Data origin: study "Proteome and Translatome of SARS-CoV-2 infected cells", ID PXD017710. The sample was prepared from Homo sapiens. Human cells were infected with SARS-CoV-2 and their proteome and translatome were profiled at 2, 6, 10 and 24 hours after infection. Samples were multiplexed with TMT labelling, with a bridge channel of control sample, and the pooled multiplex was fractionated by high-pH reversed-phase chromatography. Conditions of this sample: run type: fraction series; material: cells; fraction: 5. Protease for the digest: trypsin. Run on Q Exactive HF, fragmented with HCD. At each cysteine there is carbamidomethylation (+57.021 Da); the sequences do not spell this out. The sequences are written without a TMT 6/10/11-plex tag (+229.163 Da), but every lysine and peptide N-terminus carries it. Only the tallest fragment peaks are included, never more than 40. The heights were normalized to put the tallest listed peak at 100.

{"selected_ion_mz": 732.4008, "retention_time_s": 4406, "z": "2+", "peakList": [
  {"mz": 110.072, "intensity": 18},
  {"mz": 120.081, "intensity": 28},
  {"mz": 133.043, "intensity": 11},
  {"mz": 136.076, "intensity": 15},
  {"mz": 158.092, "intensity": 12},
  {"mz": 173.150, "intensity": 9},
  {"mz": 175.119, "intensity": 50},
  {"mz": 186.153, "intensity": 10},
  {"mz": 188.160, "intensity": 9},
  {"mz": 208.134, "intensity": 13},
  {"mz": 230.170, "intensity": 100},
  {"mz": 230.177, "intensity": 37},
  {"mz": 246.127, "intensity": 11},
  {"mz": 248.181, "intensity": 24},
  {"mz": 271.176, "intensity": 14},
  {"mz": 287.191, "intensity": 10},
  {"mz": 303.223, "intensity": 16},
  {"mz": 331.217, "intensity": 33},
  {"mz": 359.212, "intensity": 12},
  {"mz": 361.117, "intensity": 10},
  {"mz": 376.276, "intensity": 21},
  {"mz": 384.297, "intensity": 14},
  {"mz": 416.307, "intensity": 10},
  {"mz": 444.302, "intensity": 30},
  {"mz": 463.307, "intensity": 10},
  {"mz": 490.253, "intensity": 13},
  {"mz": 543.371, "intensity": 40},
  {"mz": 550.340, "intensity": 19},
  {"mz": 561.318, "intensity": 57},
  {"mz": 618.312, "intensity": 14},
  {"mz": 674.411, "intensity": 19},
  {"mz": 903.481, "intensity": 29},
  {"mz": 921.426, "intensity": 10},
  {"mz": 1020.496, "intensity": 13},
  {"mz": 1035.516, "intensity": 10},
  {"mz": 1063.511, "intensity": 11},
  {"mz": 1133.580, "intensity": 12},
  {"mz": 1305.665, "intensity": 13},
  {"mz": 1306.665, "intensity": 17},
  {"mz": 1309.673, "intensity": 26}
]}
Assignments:
  133.043 imm. C(cam)
  158.092 y1-NH3
  175.119 y1
  230.170 cleaved tag
  271.176 y2-NH3
  303.223 a1
  331.217 b1
  361.117 int MND
  416.307 a2
  444.302 b2
  543.371 b3
  561.318 y4
  674.411 b4
  903.481 b6
  921.426 y7
  1020.496 y8
  1035.516 a7
  1063.511 b7
  1133.580 y9
Best match: TIVMNDCIIR (prob. 99%)
PTMs: only the fixed ones; Theoretical neutral mass: 1462.7839 Da; Backbone bonds with an ion: 7 of 9; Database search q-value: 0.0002; Protein match: Dynactin subunit 5 (DCTN5, Q9BTE1); Species: Homo sapiens